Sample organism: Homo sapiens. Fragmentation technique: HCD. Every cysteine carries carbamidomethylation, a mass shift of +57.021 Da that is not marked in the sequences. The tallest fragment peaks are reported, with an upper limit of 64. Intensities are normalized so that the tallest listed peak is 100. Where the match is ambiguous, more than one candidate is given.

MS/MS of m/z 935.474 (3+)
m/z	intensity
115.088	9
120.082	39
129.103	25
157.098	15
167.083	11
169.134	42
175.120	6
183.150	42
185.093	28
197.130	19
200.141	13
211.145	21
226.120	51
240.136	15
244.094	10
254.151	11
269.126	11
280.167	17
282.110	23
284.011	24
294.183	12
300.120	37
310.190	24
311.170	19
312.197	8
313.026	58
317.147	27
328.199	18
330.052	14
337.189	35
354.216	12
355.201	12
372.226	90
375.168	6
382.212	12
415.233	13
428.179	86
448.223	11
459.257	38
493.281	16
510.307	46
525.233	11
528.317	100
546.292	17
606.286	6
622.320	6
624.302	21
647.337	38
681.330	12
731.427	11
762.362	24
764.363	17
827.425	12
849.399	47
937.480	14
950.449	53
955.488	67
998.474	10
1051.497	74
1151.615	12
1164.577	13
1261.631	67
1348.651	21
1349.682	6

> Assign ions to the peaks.
372.226 [y(3) +PQK], 459.257 [y(4) +S], 546.292 [y(5) +S], 647.337 [y(6) +T], 762.362 [y(7) +D], 849.399 [y(8) +S], 950.449 [y(9) +T], 1051.497 [y(10) +T], 1164.577 [y(11) +L], 1261.631 [y(12) +P], 1348.651 [y(13) +S], 200.141 [b(2) +KA], 328.199 [b(3) +Q], 415.233 [b(4) +S], 528.317 [b(5) +L], 827.425 [b(8) +PSD], 955.488 [b(9) +Q], 1151.615 [b(11) +PV], 129.103 [y(1)-H2O], 354.216 [y(3)-H2O], 355.201 [y(3)-NH3], 622.320 [y(12)-H2O++], 310.190 [b(3)-H2O], 311.170 [b(3)-NH3], 510.307 [b(5)-H2O], 937.480 [b(9)-H2O], 157.098 [internal VG], 167.083 [internal PS-H2O], 169.134 [internal PV-CO], 183.150 [internal LP-CO], 185.093 [internal PS], 197.130 [internal PV], 211.145 [internal LP], 226.120 [internal QP], 244.094 [internal DQ], 254.151 [internal PVG], 282.110 [internal PSD-H2O], 300.120 [internal PSD], 382.212 [internal QPVG], 428.179 [internal PSDQ], 525.233 [internal PSDQP], 624.302 [internal PSDQPV], 120.082 [immonium F]

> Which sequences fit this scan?
* KAQSLPSDQPVGTFSPLTTSDTSSPQK	confident

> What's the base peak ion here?
m/z 528.317 corresponds to b(5), i.e. the first 5 residues (KAQSL), charge 1+.

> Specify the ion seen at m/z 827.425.
The peak at m/z 827.425 belongs to b(8), i.e. the first 8 residues (KAQSLPSD), charge 1+.

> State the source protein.
Serine/threonine-protein kinase PAK 6 (PAK6, Q9NQU5), residues 305 to 331.